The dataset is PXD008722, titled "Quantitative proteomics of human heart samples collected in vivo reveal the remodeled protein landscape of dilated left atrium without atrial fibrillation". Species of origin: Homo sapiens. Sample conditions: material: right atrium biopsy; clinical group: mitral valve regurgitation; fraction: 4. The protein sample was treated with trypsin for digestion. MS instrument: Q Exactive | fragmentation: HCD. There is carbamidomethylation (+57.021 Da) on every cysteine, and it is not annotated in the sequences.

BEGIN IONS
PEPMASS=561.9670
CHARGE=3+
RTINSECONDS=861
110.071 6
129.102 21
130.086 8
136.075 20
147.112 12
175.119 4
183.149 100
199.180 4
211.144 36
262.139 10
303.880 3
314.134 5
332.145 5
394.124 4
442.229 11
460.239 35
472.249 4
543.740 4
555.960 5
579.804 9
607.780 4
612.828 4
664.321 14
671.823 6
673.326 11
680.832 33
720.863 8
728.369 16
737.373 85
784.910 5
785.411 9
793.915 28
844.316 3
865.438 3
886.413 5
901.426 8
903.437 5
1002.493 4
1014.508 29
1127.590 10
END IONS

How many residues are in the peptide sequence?
It has 15 residues.

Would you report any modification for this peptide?
None.

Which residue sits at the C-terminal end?
K, lysine.

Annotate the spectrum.
  110.071 H immonium
  129.102 y1-H2O
  130.086 y1-NH3
  136.075 Y immonium
  147.112 y1
  183.149 a2
  211.144 b2
  262.139 y2
  314.134 internal PTD
  442.229 y4-H2O
  460.239 y4
  472.249 internal ISDR
  555.960 parent-H2O^3
  579.804 y10^2
  612.828 b11^2
  671.823 y12-H2O^2
  680.832 y12^2
  728.369 y13-H2O^2
  737.373 y13^2
  784.910 y14-H2O^2
  785.411 y14-H2O^2 isotope
  793.915 y14^2
  865.438 y8
  1002.493 y9

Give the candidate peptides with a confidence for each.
{"PIISDRHGGYKPTDK": "confident, 99%"}

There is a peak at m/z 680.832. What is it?
It is y12^2 at m/z 680.832: the last 12 residues (SDRHGGYKPTDK), charge 2+.

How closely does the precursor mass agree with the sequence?
+3.1 ppm, based on a calculated m/z of 561.9653.

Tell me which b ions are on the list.
b2 and b11.

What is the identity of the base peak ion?
The peak at m/z 183.149 is the ion a2, which here means the first 2 residues (PI), charge 1+, minus CO.